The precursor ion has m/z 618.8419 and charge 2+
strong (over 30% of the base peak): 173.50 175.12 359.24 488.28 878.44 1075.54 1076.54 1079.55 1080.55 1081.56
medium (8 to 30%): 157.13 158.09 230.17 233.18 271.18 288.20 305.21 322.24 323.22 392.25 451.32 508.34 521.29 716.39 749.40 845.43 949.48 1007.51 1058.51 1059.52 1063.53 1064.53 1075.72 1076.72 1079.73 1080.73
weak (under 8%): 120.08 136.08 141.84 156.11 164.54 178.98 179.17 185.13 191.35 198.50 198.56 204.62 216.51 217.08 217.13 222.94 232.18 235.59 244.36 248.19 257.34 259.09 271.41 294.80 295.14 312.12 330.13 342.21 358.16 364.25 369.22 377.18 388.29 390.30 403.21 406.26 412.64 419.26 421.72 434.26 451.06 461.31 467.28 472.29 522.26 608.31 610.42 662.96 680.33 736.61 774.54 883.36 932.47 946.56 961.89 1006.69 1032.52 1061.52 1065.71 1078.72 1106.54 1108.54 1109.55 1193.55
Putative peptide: [TMTpro]-SEVEEAIR
How sure: 0.98
Runners-up: none
Mods: a TMTpro tag on the N-terminus
Formula: C46[13C]7H90N12[15N]2O19
Calculated monoisotopic mass: 1235.6682 Da
Backbone bonds with an ion: 6 of 7
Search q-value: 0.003
Species: Rattus norvegicus
Order not fixed by the main ion series: V3-E4
Ions assigned: 175.12 y1; 288.20 y2; 359.24 y3; 488.28 y4; 716.39 y6; 845.43 y7; 392.25 b1; 521.29 b2; 749.40 b4; 878.44 b5; 949.48 b6; 158.09 y1-NH3; 271.18 y2-NH3; 342.21 y3-NH3; 364.25 a1; 312.12 internal EEA-H2O; 330.13 internal EEA; 358.16 internal EVE; 305.21 cleaved tag

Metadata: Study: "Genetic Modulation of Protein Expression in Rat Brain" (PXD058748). Origin (species): Rattus norvegicus. Enzyme: trypsin. Fragmentation by HCD; spectra measured on Orbitrap Fusion.